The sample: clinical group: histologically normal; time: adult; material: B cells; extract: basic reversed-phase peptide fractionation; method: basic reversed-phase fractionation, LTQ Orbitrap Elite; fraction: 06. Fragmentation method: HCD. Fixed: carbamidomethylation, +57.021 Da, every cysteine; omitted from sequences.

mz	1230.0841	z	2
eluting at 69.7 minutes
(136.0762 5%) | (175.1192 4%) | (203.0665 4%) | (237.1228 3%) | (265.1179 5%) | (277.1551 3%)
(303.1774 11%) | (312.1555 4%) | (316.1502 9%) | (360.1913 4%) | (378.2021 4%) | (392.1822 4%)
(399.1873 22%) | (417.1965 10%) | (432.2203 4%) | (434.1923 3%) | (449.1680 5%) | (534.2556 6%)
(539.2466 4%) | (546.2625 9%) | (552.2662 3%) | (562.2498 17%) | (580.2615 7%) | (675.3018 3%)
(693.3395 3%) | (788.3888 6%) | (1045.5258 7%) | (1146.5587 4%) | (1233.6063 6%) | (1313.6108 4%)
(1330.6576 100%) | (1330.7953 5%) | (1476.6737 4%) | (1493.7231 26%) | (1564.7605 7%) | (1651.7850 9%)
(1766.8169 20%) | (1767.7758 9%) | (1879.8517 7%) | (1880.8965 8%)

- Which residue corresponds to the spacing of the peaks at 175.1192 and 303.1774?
  The gap comes to 128.0582. The residue that fits is glutamine (Q), residue mass 128.0586.

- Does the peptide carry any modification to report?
  Modifications to report: none.

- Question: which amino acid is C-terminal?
  That is arginine (R).

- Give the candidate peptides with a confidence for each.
  SDLTYIDSAYPSTGSILENEQR
ID confidence: 99%

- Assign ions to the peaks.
  136.0762 -> imm Y; 175.1192 -> y1+; 203.0665 -> b2+; 237.1228 -> internal-TY-CO; 265.1179 -> internal-TY; 277.1551 -> internal-YI; 303.1774 -> y2+; 316.1502 -> b3+; 360.1913 -> internal-LTY-H2O; 378.2021 -> internal-LTY; 392.1822 -> internal-YID; 399.1873 -> b4-H2O+; 417.1965 -> b4+; 432.2203 -> y3+; 546.2625 -> y4+; 552.2662 -> a5+; 562.2498 -> b5-H2O+; 580.2615 -> b5+; 675.3018 -> y5+; 693.3395 -> b6+; 788.3888 -> y6+; 1045.5258 -> y9+; 1233.6063 -> y11+; 1330.6576 -> y12+; 1493.7231 -> y13+; 1564.7605 -> y14+; 1651.7850 -> y15+; 1766.8169 -> y16+

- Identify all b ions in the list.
  b2, b3, b4, b5 and b6.

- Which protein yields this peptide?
  Ras-specific guanine nucleotide-releasing factor RalGPS2 (RALGPS2, Q86X27), residues 207 to 228.